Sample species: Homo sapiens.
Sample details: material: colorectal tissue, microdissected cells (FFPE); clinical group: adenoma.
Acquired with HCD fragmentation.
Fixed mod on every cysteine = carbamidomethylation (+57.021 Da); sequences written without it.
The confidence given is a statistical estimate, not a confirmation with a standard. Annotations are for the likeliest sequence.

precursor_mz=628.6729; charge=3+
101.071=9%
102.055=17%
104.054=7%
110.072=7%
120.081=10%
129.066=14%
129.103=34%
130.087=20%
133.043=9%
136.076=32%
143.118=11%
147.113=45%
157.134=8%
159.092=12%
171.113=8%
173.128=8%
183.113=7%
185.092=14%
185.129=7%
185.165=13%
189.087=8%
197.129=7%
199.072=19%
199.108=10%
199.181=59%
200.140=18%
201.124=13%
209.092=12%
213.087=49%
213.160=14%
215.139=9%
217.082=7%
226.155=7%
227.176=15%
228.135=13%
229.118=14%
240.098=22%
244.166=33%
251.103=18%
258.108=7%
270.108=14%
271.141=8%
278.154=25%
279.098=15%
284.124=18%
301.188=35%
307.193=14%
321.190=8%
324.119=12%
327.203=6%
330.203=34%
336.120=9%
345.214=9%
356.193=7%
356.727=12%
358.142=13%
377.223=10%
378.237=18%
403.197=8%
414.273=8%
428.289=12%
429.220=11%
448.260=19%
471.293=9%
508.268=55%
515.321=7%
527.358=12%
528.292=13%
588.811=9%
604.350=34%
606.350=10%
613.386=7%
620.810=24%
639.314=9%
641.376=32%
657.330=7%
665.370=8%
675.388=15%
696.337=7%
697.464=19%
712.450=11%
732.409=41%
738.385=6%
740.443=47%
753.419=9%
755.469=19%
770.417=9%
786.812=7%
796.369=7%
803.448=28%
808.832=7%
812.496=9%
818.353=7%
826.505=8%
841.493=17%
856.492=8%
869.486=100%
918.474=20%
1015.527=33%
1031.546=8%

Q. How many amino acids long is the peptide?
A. Residue count: 19.

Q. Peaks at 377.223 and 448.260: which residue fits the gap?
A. With a residue mass of 71.037, alanine (A) matches the gap of 71.037.

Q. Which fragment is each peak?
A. [(147.11, "y1 +K"), (278.15, "y2 +M"), (377.22, "y3 +V"), (448.26, "y4 +A"), (604.35, "y6 +GV"), (675.39, "y7 +A"), (732.41, "y8 +G"), (803.45, "y9 +A"), (918.47, "y10 +D"), (1015.53, "y11 +P"), (508.27, "y11++"), (429.22, "b4"), (528.29, "b5 +V"), (641.38, "b6 +L"), (321.19, "b6++"), (740.44, "b7 +V"), (869.49, "b8 +E"), (129.10, "y1-H2O"), (130.09, "y1-NH3"), (712.45, "a7"), (841.49, "a8"), (228.14, "internal-AGV"), (284.12, "internal-PDA"), (327.20, "internal-GVAV"), (101.07, "Imm-Q"), (102.06, "Imm-E"), (104.05, "Imm-M")]

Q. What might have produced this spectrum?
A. GSQRVLVEPDAGAGVAVMK
Match probability: 99%

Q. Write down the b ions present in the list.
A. b4, b5, b6, b7 and b8.

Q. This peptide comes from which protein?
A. Enoyl-CoA delta isomerase 1, mitochondrial (ECI1, P42126), residues 43 to 61.

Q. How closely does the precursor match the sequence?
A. Theory gives m/z 628.6718; the error is then +1.8 ppm.